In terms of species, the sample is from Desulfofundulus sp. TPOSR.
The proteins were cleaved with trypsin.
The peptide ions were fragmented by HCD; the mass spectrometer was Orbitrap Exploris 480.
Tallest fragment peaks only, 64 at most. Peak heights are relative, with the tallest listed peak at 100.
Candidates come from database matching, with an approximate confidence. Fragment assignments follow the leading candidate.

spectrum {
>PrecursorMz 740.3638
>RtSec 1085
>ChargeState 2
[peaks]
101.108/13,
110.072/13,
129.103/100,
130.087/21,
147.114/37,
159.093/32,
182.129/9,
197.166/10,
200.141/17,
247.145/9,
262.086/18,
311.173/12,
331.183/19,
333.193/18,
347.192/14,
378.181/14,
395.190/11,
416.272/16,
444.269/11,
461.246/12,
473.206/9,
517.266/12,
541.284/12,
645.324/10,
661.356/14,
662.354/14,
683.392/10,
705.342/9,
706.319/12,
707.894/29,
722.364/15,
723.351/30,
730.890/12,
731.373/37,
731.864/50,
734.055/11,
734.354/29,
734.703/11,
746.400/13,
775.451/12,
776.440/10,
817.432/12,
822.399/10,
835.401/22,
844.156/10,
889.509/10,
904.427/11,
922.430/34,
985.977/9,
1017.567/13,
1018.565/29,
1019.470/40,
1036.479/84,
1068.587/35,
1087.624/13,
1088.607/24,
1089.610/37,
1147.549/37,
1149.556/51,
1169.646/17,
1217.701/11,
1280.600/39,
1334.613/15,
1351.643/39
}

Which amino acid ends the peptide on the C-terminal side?
Lysine, symbol K.

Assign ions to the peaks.
101.108 [a1], 129.103 [y1-H2O], 130.087 [y1-NH3], 147.114 [y1], 159.093 [imm W], 182.129 [b2-H2O], 200.141 [b2], 331.183 [b3], 333.193 [y2], 416.272 [a4], 444.269 [b4], 461.246 [y3], 541.284 [b5-NH3], 731.373 [precursor-H2O^2], 731.864 [precursor-NH3^2], 734.354 [y6], 746.400 [b7], 835.401 [y7], 904.427 [y8-H2O], 922.430 [y8], 1036.479 [y9], 1147.549 [b11], 1149.556 [y10], 1280.600 [y11], 1334.613 [y12-NH3], 1351.643 [y12]

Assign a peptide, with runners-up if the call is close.
KAMINSTSADQWK
Match probability: 90%

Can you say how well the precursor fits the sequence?
The calculated m/z is 740.3667, so the error is -3.9 ppm.

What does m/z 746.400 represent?
m/z: 746.400 | Ion: b7 | Description: the first 7 residues (KAMINST), charge 1+

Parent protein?
Methyltetrahydrofolate--corrinoid methyltransferase (GFC01_12460, A0A6N7ISZ0, Desulfofundulus thermobenzoicus), residues 94 to 106; number of other genes with the same peptide: 1.

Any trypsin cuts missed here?
The enzyme failed to cut after K1, giving a count of 1.